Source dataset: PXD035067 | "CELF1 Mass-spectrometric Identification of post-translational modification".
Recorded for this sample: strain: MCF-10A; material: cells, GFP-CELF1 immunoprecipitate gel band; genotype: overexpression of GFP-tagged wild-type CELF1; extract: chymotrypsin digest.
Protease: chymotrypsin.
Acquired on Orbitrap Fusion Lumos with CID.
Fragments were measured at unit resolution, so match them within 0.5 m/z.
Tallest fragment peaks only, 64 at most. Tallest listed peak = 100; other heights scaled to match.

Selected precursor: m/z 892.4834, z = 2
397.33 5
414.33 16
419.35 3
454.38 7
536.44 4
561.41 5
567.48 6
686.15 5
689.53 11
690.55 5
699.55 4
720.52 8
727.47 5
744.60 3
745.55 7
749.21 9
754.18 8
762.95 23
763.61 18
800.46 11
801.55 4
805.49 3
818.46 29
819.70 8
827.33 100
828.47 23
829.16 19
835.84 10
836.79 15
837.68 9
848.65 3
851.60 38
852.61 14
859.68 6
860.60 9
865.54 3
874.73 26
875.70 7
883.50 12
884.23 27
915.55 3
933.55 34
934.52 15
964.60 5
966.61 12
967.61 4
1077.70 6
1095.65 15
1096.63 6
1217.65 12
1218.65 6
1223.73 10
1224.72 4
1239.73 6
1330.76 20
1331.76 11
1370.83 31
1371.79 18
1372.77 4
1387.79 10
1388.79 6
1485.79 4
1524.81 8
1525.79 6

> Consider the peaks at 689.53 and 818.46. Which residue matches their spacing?
The gap equals 128.93 and corresponds to glutamate (E), which has a residue mass of 129.04.

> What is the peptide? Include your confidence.
#1 KGIDFKEDGNILGHKL (firm, 99%)

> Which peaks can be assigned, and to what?
- b4, 414.33
- y4, 454.38
- b5, 561.41
- y5, 567.48
- b6, 689.53
- b6 isotope, 690.55
- b14++, 762.95
- b7-H2O, 800.46
- b7, 818.46
- b15++, 827.33
- y8, 851.60
- y8 isotope, 852.61
- precursor-H2O++, 883.50
- b8-H2O, 915.55
- b8, 933.55
- b8 isotope, 934.52
- y9, 966.61
- y9 isotope, 967.61
- y10-H2O, 1077.70
- y10, 1095.65
- y10 isotope, 1096.63
- b11, 1217.65
- b11 isotope, 1218.65
- y11, 1223.73
- y11 isotope, 1224.72
- b12, 1330.76
- b12 isotope, 1331.76
- y12, 1370.83
- y12 isotope, 1371.79
- b13, 1387.79
- b13 isotope, 1388.79
- y13, 1485.79
- b14, 1524.81
- b14 isotope, 1525.79

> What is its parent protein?
Green fluorescent protein (GFP, P42212, Aequorea victoria), residues 126 to 141.